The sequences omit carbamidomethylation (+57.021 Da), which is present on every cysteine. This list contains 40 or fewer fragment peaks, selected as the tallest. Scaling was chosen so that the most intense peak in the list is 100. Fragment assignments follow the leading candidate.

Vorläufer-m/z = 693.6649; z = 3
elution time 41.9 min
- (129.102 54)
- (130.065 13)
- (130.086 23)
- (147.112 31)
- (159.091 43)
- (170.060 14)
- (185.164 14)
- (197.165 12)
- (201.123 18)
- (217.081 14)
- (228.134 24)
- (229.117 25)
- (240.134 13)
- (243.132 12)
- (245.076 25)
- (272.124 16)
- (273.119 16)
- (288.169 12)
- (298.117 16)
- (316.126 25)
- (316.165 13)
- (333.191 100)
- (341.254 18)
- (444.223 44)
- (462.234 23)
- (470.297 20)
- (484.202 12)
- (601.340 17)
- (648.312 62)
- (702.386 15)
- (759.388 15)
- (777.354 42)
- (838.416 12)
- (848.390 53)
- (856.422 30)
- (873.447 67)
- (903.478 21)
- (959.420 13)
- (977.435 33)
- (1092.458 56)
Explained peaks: {"y2": 333.191, "b8": 873.447, "y4": 648.312, "y8": 1092.458, "y1-H2O": 129.102, "y6": 848.390, "y3-H2O": 444.223, "imm(W)": 159.091, "y5": 777.354, "y7": 977.435, "y1": 147.112, "b8-NH3": 856.422, "internal DE": 245.076, "internal ID": 229.117, "internal EW": 316.126, "internal NI": 228.134, "y1-NH3": 130.086, "y3": 462.234, "b4": 470.297, "b3": 341.254, "internal ID-CO": 201.123, "b5": 601.340, "internal TGN": 273.119, "internal EW-H2O": 298.117, "b6": 702.386, "internal DE-CO": 217.081, "y2-NH3": 316.165, "y7-H2O": 959.420, "internal LE": 243.132}
Assignment: KVLEMTGNIDEAEWEWK as its M+1 isotope - 90%
PTMs: none; Explained intensity: 86%; From protein: Cholinesterase (BCHE, P06276); Residues: 556-572; Neutral mass: 2077.973 Da (M+1 peak); Residues whose order the peaks leave open: K1-L3, G7-N8

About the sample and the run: Sample origin: Homo sapiens. Fragmentation was carried out by HCD.